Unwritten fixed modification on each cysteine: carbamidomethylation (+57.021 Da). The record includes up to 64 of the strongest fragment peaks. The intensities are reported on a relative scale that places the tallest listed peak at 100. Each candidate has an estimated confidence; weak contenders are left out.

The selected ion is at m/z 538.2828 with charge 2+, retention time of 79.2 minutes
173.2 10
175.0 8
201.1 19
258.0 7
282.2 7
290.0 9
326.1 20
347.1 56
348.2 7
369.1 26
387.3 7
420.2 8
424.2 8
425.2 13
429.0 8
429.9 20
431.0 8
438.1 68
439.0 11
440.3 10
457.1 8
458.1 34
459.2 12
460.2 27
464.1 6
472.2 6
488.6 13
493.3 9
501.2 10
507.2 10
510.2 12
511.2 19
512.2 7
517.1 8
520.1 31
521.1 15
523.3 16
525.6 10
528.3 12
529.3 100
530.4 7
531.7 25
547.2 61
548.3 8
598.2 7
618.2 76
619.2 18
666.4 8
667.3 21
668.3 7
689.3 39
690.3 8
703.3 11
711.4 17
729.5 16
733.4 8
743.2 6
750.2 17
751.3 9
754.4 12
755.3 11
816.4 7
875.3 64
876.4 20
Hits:
#1 VTWAASLGDR [99%]
Matched intensity: 52% | Bonds covered: 8 of 9 | Protein's organism: Escherichia coli | Measured neutral mass: 1074.551 Da | Residues the ladder does not order: V1-T2
Peak annotations: {"y1+": 175.0, "y2+": 290.0, "y3+": 347.1, "y4+": 460.2, "y5+": 547.2, "y6+": 618.2, "y7+": 689.3, "y8+": 875.3, "y8++": 438.1, "b2+": 201.1, "b4+": 458.1, "b7+": 729.5, "b3-H2O+": 369.1, "b5-H2O+": 511.2, "b6-H2O+": 598.2, "a5+": 501.2, "b4+ isotope": 459.2, "b5-H2O+ isotope": 512.2, "y5+ isotope": 548.3, "y6+ isotope": 619.2, "y7+ isotope": 690.3, "y8+ isotope": 876.4}

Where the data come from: The sample originates from Escherichia coli. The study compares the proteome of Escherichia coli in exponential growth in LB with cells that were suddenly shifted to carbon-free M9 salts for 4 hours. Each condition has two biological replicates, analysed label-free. Experimental condition: material: cells. The proteins underwent trypsin digestion. The fragmentation method was CID, and the measurements were made on LTQ Orbitrap Elite. The fragment scans are low resolution (about ±0.5 m/z).